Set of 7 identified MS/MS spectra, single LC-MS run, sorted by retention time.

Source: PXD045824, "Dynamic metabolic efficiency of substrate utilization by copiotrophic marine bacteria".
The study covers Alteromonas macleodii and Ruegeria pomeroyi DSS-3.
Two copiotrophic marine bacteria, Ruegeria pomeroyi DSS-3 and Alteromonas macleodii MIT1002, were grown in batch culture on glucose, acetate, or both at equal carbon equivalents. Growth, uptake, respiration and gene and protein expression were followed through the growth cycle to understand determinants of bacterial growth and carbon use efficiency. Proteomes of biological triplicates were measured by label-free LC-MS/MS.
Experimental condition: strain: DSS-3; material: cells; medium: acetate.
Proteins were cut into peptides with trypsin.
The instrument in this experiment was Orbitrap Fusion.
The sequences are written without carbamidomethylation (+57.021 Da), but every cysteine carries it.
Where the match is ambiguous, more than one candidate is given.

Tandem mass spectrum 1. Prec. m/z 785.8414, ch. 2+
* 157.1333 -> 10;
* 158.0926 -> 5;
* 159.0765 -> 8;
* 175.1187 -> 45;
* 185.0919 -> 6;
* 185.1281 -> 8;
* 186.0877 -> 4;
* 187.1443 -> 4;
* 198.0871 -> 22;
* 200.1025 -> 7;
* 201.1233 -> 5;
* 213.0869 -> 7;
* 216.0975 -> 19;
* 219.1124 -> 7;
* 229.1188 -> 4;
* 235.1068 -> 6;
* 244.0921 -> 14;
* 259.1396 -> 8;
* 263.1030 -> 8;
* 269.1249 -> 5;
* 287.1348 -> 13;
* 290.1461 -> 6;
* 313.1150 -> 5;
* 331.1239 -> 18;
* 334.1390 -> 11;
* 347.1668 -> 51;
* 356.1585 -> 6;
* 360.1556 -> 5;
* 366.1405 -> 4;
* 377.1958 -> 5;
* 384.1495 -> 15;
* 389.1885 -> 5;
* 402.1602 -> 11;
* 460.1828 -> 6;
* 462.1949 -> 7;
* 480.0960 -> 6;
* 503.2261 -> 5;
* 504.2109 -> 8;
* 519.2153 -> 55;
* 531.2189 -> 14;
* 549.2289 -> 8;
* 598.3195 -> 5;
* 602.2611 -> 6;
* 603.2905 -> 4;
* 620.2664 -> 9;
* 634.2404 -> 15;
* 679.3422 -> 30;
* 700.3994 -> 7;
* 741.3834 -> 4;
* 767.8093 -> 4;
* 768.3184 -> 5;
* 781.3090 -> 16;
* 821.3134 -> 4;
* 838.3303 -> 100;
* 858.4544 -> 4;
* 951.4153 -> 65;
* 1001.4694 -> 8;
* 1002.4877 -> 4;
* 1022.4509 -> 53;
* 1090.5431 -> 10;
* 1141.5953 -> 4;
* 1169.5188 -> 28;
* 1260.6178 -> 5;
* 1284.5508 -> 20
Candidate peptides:
1. ASGADFALGFDGDGDR | confident, 99%
Mods: none
Error: -0.8 ppm
Species: Ruegeria pomeroyi
Order not fixed by the main ion series: A1-S2
Peak assignments:
157.1333: int(AL-CO)
158.0926: y1-NH3
159.0765: b2
175.1187: y1
185.1281: int(AL)
198.0871: b3-H2O
216.0975: b3
219.1124: int(FA)
235.1068: int(DF-CO)
244.0921: int(GAD)
259.1396: a4
263.1030: int(DF)
269.1249: b4-H2O
287.1348: b4
290.1461: y2
331.1239: int(SGAD)
334.1390: int(ADF)
347.1668: y3
384.1495: b5-H2O
402.1602: b5
462.1949: y4
519.2153: y5
531.2189: b6-H2O
549.2289: b6
602.2611: b7-H2O
620.2664: b7
634.2404: y6
781.3090: y7
838.3303: y8
951.4153: y9
1022.4509: y10
1169.5188: y11
1284.5508: y12

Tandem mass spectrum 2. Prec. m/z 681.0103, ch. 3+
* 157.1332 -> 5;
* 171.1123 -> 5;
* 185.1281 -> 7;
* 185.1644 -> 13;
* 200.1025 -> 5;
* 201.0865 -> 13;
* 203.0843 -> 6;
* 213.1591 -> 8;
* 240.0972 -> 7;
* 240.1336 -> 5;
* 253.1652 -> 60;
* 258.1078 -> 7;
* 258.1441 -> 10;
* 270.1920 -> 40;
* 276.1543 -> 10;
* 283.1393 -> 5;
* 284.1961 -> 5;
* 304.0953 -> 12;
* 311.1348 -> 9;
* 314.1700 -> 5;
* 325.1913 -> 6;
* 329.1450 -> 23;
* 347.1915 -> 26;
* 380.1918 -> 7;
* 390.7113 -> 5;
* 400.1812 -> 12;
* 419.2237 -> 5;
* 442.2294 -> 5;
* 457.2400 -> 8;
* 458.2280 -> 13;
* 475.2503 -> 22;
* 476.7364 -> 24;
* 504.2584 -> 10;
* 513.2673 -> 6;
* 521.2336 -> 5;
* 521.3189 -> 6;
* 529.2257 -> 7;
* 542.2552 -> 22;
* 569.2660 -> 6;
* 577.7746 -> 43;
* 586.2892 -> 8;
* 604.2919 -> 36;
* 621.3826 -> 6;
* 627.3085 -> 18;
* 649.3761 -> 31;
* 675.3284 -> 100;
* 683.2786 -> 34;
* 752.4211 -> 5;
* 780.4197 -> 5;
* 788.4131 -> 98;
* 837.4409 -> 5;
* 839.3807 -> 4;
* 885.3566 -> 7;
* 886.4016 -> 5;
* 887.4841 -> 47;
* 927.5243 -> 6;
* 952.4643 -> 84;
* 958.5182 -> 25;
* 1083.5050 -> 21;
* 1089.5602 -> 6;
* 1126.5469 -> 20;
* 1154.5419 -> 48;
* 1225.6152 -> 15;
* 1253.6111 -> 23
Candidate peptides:
1. LRPPGQMGDMAVIAEQAEK | confident, 99%
Mods: none
Error: -2.0 ppm
Species: Ruegeria pomeroyi
Order not fixed by the main ion series: L1-R2, P3-G5, E18-K19
Peak assignments:
157.1332: int(IA-CO)
171.1123: int(AV)
185.1281: int(IA)
185.1644: int(VI-CO)
200.1025: int(QA)
201.0865: int(AE)
203.0843: int(MA)
213.1591: int(VI)
240.0972: int(EQ-H2O)
253.1652: b2-NH3
258.1078: int(EQ)
258.1441: y2-H2O
270.1920: b2
276.1543: y2
283.1393: int(PGQ)
284.1961: int(AVI)
304.0953: int(MGD)
311.1348: int(AEQ-H2O)
314.1700: int(IAE)
325.1913: b6(2+)
329.1450: int(AEQ)
347.1915: y3
380.1918: int(PPGQ)
390.7113: b7(2+)
400.1812: int(AEQA)
419.2237: b8(2+)
442.2294: int(IAEQ)
457.2400: y4-H2O
458.2280: y4-NH3
475.2503: y4
476.7364: b9(2+)
521.3189: b5
542.2552: b10(2+)
569.2660: b11-NH3(2+)
577.7746: b11(2+)
604.2919: y5
621.3826: a6
627.3085: b12(2+)
649.3761: b6
675.3284: y6
752.4211: a7
780.4197: b7
788.4131: y7
837.4409: b8
887.4841: y8
952.4643: b9
958.5182: y9
1083.5050: b10
1089.5602: y10
1126.5469: a11
1154.5419: b11
1225.6152: a12
1253.6111: b12

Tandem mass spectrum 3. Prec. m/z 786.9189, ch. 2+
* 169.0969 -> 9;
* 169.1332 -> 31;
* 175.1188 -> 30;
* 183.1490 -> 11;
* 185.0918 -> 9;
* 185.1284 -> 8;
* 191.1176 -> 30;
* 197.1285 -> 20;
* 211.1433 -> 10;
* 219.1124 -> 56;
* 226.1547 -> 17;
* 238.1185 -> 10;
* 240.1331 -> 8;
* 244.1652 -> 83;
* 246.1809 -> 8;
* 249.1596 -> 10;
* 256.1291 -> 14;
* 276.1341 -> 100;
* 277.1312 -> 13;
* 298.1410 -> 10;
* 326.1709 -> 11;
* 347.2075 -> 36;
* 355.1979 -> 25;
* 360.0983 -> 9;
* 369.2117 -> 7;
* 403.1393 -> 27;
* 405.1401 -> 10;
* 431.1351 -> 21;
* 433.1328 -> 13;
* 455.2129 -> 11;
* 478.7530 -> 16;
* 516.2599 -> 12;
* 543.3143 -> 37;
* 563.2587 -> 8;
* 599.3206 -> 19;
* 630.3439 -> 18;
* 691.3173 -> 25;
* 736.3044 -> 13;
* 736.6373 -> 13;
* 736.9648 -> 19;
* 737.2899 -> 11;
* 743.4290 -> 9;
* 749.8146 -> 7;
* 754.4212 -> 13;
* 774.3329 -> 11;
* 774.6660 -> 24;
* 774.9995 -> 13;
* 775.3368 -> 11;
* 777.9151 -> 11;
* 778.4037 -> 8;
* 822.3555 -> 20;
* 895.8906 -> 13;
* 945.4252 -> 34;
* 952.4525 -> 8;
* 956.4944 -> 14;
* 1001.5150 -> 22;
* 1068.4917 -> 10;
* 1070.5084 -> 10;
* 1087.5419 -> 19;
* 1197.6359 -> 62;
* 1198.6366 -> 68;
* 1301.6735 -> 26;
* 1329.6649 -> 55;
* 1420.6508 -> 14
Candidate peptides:
1. AFGVPVEELSPAEVK selected as M+1 | fairly confident, 90%
Mods: none
Order not fixed by the main ion series: A1-F2, P5-V6, P11-E13, V14-K15
Peak assignments:
191.1176: a2
219.1124: b2
238.1185: int(SPA-H2O)
246.1809: y2
256.1291: int(SPA)
276.1341: b3
298.1410: int(PAE)
326.1709: int(PVE)
369.2117: int(LSPA)
455.2129: int(PVEE)
543.3143: y5
599.3206: y11(2+)
630.3439: y6
743.4290: y7
1001.5150: y9

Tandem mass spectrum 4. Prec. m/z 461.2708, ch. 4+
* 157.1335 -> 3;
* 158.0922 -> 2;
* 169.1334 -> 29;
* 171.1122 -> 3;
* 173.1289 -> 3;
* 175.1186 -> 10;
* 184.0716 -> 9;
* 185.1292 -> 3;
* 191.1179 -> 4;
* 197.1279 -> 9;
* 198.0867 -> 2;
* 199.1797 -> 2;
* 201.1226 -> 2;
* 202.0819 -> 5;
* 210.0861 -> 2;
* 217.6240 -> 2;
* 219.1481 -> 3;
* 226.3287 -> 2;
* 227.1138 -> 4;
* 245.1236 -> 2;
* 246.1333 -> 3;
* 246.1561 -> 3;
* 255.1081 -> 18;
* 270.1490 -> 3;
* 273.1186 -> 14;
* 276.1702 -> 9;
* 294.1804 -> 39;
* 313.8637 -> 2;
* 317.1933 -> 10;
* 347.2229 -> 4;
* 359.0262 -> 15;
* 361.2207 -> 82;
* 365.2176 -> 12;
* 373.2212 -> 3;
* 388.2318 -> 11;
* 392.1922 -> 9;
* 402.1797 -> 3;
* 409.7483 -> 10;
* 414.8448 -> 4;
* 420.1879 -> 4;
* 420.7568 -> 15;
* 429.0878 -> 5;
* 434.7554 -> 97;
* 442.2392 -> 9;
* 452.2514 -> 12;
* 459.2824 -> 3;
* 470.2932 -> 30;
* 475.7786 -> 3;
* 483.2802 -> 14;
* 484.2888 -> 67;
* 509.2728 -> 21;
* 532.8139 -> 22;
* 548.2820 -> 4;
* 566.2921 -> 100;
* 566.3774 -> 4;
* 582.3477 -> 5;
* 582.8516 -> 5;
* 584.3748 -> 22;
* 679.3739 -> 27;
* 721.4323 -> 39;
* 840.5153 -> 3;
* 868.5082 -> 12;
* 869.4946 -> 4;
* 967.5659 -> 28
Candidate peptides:
1. KGTLALHFVPVLGGSAFK | confident, 99%
Mods: none
Error: -1.2 ppm
Species: Ruegeria pomeroyi
Order not fixed by the main ion series: K1-L6, F17-K18
Peak assignments:
157.1335: int(LA-CO)
169.1334: int(VP-CO)
171.1122: int(LG)
184.0716: int(GGS-H2O)
185.1292: int(LA)
197.1279: int(VP)
202.0819: int(GGS)
217.6240: y4-H2O(2+)
246.1333: y5-H2O(2+)
270.1490: b3-NH3
273.1186: int(GGSA)
276.1702: y2-H2O
294.1804: y2
361.2207: b7(2+)
365.2176: y3
434.7554: b8(2+)
452.2514: y4
475.7786: b9-NH3(2+)
484.2888: b9(2+)
509.2728: y5
532.8139: b10(2+)
548.2820: y6-H2O
566.2921: y6
582.3477: b11(2+)
582.8516: b11(2+) 13C
584.3748: b6
679.3739: y7
721.4323: b7
868.5082: b8
967.5659: b9

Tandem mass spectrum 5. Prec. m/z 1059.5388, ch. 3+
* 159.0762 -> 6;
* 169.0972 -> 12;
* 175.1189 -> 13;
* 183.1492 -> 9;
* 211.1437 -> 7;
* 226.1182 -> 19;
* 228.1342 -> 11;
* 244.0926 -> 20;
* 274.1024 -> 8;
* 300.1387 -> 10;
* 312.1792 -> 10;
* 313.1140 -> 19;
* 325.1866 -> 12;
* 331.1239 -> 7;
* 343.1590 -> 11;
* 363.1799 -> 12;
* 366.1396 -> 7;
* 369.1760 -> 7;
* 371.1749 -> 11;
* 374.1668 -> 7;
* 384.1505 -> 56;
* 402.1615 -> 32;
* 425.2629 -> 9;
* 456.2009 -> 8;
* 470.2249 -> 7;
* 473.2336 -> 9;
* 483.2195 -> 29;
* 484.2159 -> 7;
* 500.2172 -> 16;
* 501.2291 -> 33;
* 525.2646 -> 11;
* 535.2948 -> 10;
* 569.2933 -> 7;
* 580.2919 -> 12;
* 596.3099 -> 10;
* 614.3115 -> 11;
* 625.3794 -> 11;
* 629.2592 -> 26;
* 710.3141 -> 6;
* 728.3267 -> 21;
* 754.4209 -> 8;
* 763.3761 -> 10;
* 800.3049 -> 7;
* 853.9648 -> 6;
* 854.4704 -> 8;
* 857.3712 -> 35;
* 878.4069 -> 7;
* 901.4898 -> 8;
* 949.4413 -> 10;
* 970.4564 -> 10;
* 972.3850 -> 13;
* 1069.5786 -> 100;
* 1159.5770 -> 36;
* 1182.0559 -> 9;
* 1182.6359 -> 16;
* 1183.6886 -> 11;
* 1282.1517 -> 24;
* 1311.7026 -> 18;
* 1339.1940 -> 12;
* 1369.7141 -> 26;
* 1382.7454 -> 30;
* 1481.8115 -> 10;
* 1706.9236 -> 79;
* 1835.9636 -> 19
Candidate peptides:
1. SADGAVLPAMAEEVEPQVAELPAFETVLHR | confident, 99%
Mods: none
Error: +2.7 ppm
Species: Ruegeria pomeroyi
Order not fixed by the main ion series: S1-A2, P8-V14, P16-Q17, E20-L21, P22-A23, T26-V27
Peak assignments:
159.0762: b2
169.0972: int(PA)
175.1189: y1
183.1492: int(LP-CO)
211.1437: int(LP)
226.1182: int(PQ)
228.1342: int(QV)
244.0926: int(ADG)
274.1024: b3
300.1387: int(PAM)
312.1792: y2
313.1140: b4-H2O
325.1866: int(PQV)
331.1239: b4
343.1590: int(DGAV)
371.1749: int(PAMA)
374.1668: a5
384.1505: b5-H2O
402.1615: b5
425.2629: y3
473.2336: a6
483.2195: b6-H2O
500.2172: int(PAMAE)
501.2291: b6
525.2646: int(PQVAE)
535.2948: y9(2+)
596.3099: b7-H2O
614.3115: b7
625.3794: y5
629.2592: int(PAMAEE)
754.4209: y6
853.9648: y15(2+)
854.4704: y15(2+) 13C
901.4898: y7
1069.5786: y9
1282.1517: y23(2+)
1311.7026: y11
1382.7454: y12
1481.8115: y13
1706.9236: y15
1835.9636: y16

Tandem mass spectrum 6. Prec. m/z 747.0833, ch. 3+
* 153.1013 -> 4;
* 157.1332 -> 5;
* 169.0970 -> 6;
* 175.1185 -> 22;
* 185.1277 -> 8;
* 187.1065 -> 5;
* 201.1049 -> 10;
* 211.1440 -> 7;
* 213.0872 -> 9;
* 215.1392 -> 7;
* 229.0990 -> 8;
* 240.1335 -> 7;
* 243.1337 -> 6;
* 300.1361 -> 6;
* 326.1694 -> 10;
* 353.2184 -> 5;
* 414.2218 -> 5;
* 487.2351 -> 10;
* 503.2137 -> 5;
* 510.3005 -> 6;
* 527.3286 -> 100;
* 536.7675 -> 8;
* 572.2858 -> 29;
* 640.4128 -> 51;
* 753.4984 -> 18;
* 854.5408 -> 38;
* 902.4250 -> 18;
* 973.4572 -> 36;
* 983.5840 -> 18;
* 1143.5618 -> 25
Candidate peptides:
1. LPFEEAASGAVALETLLPAALR | fairly confident, 90%
Mods: none
Error: +0.9 ppm
Species: Ruegeria pomeroyi
Order not fixed by the main ion series: L1-P2, F3-G9, V11-A12, P18-L21
Peak assignments:
157.1332: int(AL-CO)
169.0970: int(PA)
175.1185: y1
185.1277: int(AL)
211.1440: b2
215.1392: int(TL)
240.1335: int(PAA)
243.1337: int(LE)
353.2184: int(LPAA)
503.2137: int(PFEE)
510.3005: y5-NH3
527.3286: y5
640.4128: y6
753.4984: y7
854.5408: y8
902.4250: b9
973.4572: b10
983.5840: y9
1143.5618: b12

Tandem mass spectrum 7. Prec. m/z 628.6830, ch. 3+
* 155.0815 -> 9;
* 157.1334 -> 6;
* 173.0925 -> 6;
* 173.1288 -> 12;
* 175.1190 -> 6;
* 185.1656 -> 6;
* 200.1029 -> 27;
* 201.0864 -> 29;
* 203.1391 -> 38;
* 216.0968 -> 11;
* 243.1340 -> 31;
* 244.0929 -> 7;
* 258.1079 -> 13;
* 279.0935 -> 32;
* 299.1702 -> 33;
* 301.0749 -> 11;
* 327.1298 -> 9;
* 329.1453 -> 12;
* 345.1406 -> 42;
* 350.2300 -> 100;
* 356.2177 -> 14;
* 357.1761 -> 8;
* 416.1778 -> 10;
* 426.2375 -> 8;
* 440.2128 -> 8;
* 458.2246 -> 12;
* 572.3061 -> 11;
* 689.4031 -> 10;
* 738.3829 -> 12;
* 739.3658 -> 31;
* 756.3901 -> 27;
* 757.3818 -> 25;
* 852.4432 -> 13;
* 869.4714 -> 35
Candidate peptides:
1. QAVITNELIEIISGAEAL | fairly confident, 90%
Mods: none
Error: +1.1 ppm
Species: Ruegeria pomeroyi
Order not fixed by the main ion series: Q1-A2, I4-E7, I9-E16, A17-L18
Peak assignments:
200.1029: b2
203.1391: y2
216.0968: int(SGA)
258.1079: int(GAE)
299.1702: b3
327.1298: int(TNE-H2O)
329.1453: int(GAEA)
345.1406: int(TNE)
356.2177: int(ELI)
357.1761: int(NEL)
458.2246: int(ITNE)
738.3829: b7-H2O
739.3658: b7-NH3
756.3901: b7
852.4432: b8-NH3
869.4714: b8